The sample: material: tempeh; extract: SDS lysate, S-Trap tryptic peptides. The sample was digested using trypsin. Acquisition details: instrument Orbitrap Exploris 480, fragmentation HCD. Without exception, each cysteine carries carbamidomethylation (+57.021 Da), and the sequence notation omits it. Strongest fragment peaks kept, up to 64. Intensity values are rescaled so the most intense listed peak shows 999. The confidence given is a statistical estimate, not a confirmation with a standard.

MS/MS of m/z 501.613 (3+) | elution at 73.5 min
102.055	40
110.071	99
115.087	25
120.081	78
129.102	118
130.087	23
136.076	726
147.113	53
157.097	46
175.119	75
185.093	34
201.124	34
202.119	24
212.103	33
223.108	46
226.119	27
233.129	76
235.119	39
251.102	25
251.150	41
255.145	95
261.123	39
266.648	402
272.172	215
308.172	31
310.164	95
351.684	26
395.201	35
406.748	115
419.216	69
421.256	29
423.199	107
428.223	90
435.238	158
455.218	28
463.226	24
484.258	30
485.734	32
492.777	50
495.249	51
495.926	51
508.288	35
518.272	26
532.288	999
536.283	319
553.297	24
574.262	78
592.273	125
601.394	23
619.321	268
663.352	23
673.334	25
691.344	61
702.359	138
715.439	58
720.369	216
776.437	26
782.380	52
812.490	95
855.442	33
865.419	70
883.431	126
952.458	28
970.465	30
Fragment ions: 147.113 -> y1 +K | 601.394 -> y5 | 715.439 -> y6 +N | 812.490 -> y7 +P | 406.748 -> y7²⁺ | 235.119 -> b2 +HP | 592.273 -> b5 +EID | 691.344 -> b6 +V | 129.102 -> y1-H2O | 130.087 -> y1-NH3 | 574.262 -> b5-H2O | 673.334 -> b6-H2O | 663.352 -> a6 | 102.055 -> imm E | 110.071 -> imm H
Peptide call: HPEIDVPNLQ[+0.9840]VIK
Posterior probability: 75%
Also possible: HPEIDVPN[+0.9840]LQVIK - 10%
The doubt is over which residue is modified.